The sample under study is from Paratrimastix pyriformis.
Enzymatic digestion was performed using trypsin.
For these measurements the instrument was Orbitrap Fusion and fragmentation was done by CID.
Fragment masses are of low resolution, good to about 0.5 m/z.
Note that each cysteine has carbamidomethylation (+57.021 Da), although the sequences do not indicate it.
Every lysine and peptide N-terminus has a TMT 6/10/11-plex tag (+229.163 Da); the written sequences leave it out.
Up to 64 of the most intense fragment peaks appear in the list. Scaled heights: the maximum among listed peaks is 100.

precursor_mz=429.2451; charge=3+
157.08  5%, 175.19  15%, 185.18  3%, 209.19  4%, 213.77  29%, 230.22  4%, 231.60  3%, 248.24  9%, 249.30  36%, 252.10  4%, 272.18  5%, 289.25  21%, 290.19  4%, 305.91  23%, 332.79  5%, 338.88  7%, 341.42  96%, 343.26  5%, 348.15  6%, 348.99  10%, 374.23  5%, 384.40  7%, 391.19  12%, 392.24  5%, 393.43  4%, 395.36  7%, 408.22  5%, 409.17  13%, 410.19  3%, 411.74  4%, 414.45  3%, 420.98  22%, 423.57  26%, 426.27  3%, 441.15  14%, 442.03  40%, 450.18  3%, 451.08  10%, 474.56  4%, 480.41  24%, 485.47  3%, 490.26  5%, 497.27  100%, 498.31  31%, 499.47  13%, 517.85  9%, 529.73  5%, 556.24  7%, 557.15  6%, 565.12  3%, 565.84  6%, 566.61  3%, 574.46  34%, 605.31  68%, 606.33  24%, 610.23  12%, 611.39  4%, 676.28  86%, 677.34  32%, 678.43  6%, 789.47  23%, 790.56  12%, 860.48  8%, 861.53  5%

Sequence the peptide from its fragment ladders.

Neutral mass 1284.713 Da (precursor m/z 429.2451, 3+).

Reading the y ions from the C-terminus, with water plus a proton (19.018) as the start:
y1 175.19: +156.17 = R
y2 289.25: +114.06 = N
y3 426.27: +137.02 = H
y4 497.27: +71.00 = A
y5 610.23: +112.96 = L/I
From the end of the y ladder to the whole peptide (MH+): 675.49 = a stretch that the mass alone does not identify

b ladder (N-terminus first), start = proton (1.007):
b1 343.26: +342.25 = L/I with the terminal +229.16
b3 605.31: +262.05 = a mass that would fit D + F, or D + M(+15.99), or M + M, or V + Y
b4 676.28: +70.97 = A
b5 789.47: +113.19 = L/I
b6 860.48: +71.01 = A
The last b ion falls 407.23 short of MH+ minus water, which corresponds to a stretch that the mass alone does not identify

So far the sequence reads L{262.05}ALAHNR, with masses in place of the unread parts. L stands for leucine or isoleucine, which have the same mass.

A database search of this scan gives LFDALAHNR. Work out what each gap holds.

262.05: FD, 262.095 by calculation
The whole peptide comes to 1284.714 Da, against 1284.713 measured.

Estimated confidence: high
Fragment annotation: 157.08 -> y1-H2O; 175.19 -> y1; 213.77 -> y3(2+); 249.30 -> y4(2+); 272.18 -> y2-NH3; 289.25 -> y2; 305.91 -> y5(2+); 338.88 -> b4(2+); 341.42 -> y6(2+); 343.26 -> b1; 395.36 -> b5(2+); 408.22 -> y3-H2O; 409.17 -> y3-NH3; 410.19 -> y3-NH3 isotope; 423.57 -> prec-H2O(3+); 426.27 -> y3; 497.27 -> y4; 498.31 -> y4 isotope; 605.31 -> b3; 606.33 -> b3 isotope; 610.23 -> y5; 611.39 -> y5 isotope; 676.28 -> b4; 677.34 -> b4 isotope; 789.47 -> b5; 790.56 -> b5 isotope; 860.48 -> b6; 861.53 -> b6 isotope